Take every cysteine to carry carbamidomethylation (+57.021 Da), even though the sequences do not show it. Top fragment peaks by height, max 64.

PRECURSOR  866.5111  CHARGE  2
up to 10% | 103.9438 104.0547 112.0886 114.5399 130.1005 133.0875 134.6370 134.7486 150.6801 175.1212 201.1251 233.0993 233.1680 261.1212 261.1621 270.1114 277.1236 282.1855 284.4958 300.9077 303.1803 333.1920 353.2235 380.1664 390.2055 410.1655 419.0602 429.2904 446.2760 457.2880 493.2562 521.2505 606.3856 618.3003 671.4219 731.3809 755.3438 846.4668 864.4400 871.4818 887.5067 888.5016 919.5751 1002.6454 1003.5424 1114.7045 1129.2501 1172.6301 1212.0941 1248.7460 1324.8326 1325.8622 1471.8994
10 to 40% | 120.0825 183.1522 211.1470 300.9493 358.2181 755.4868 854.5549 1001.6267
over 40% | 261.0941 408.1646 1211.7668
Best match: MEFLPLFVPLVIGTR (prob. 0.99)
Modified residues: none; Elemental formula: C84H134N18O19S; Intensity explained: 82%; Bond coverage: 10 of 14; Precursor neutral mass: 1731.008 Da; Order taken from the database: M1-E2, P9-V11, G13-T14
What each peak is:
1211.7668: y11
408.1646: b3
261.0941: b2
755.4868: y7
1001.6267: y9
358.2181: int(FLP)
854.5549: y8
211.1470: int(LP)
120.0825: imm F
183.1522: int(LP-CO)
493.2562: a4
457.2880: int(PLFV)
1114.7045: y10
104.0547: imm M
233.0993: a2
606.3856: y11++
233.1680: int(FL-CO)
390.2055: int(EFL)
261.1621: int(FL)
521.2505: b4
277.1236: int(EF)
446.2760: y4
618.3003: b5
333.1920: y3
1324.8326: y12
175.1212: y1
1471.8994: y13
112.0886: imm R-NH3
731.3809: b6
380.1664: a3

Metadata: Sample conditions: material: bacterial cells; medium: meat simulation medium; time: exponential growth phase. The enzyme used for digestion was trypsin. Run on Q Exactive HF-X, fragmented with HCD.